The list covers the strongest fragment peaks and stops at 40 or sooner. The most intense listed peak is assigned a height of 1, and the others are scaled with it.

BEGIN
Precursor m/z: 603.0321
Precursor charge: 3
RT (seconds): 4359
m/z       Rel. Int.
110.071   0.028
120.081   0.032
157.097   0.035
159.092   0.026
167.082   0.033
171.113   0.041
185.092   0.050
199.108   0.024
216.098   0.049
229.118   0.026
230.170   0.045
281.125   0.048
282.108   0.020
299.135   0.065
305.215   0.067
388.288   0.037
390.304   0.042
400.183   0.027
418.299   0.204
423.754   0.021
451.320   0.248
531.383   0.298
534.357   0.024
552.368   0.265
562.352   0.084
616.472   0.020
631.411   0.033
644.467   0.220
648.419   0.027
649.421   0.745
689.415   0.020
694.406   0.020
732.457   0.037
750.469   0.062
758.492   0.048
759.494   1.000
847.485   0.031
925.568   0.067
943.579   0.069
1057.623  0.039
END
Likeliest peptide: (tmtpro)-LLLDPSNTPTK(tmtpro) - confident, 99%
Elemental formula: C69[13C]14H141N15[15N]4O24; Error: -0.2 ppm; Intensity explained: 91%; Stretches of unproven order: P5-S6
Fragment annotation: 157.097 is internal-PS-CO, 167.082 is internal-PS-H2O, 171.113 is internal-TP-CO, 185.092 is internal-PS, 199.108 is internal-TP, 216.098 is internal-NT, 229.118 is internal-LD, 281.125 is internal-PSN-H2O, 299.135 is internal-PSN, 305.215 is whole tag, 390.304 is a1, 400.183 is internal-PSNT, 418.299 is b1, 423.754 is y5-H2O 2+, 451.320 is y1, 531.383 is b2, 534.357 is y2-H2O, 552.368 is y2, 616.472 is a3, 631.411 is y3-H2O, 644.467 is b3, 649.421 is y3, 732.457 is y4-H2O, 750.469 is y4, 759.494 is b4, 847.485 is y5-NH3, 925.568 is b6-H2O, 943.579 is b6, 1057.623 is b7

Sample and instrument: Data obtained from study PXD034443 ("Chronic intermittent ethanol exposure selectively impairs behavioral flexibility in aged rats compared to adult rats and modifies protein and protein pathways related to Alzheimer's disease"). Derived from Rattus norvegicus. Sample details: material: hippocampus; time: young adult (8 weeks old at start); tmt mix: ethanol gavage and water gavage rats; fraction: 14. Protease used: trypsin. Spectrometer: Q Exactive HF.